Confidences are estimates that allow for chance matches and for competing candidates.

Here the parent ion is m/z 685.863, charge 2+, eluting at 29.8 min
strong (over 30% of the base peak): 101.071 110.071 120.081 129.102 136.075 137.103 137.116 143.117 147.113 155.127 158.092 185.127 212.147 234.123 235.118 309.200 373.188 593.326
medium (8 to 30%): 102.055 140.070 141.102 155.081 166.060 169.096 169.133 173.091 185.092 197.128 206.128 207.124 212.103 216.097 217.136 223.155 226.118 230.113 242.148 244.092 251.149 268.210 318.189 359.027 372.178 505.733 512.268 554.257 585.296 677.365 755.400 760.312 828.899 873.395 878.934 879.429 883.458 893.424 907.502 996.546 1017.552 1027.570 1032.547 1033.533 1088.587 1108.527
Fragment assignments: none
Putative peptide: none found
Measured neutral mass: 1369.711 Da

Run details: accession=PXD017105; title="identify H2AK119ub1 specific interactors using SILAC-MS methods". The specimen is from Homo sapiens. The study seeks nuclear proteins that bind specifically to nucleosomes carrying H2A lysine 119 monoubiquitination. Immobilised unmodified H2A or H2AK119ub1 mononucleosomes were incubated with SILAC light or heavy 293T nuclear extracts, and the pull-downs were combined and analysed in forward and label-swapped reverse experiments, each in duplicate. Digest: trypsin. The fragmentation method was HCD, and the measurements were made on Q Exactive.